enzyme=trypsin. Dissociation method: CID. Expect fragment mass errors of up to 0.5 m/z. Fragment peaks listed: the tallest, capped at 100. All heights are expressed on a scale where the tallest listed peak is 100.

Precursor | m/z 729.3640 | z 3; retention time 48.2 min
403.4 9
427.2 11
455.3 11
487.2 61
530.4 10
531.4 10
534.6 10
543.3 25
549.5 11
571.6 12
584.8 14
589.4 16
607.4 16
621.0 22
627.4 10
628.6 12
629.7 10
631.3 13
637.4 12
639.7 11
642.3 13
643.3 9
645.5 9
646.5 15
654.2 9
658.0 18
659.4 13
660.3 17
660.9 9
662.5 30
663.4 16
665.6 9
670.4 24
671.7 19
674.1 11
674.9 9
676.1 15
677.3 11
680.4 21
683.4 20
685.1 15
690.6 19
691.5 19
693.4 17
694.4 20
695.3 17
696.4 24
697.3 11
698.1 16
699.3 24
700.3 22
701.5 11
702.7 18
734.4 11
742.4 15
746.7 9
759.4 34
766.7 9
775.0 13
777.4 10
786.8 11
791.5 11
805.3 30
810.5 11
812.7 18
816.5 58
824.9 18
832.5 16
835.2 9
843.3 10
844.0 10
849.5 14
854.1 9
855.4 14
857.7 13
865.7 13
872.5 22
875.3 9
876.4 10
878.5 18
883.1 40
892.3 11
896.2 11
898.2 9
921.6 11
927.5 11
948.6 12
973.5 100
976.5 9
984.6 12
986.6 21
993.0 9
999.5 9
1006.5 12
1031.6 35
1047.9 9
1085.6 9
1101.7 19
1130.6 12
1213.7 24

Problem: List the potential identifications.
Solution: SNC(+57.02)NVAIINVGAPAAGM(+15.99)NAAVR [confident, 99%]

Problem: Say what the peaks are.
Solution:
487.2 → y10²⁺
530.4 → y5
607.4 → b12²⁺
658.0 → y14²⁺
691.5 → b14²⁺
734.4 → y7
759.4 → b7
872.5 → b8
876.4 → y9
921.6 → b19²⁺
973.5 → y10
986.6 → b9
1085.6 → b10
1101.7 → y12
1213.7 → b12

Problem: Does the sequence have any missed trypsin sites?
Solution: None.

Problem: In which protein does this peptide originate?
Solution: ATP-dependent 6-phosphofructokinase, platelet type (Pfkp, P47860, Rattus norvegicus), residues 409 to 430.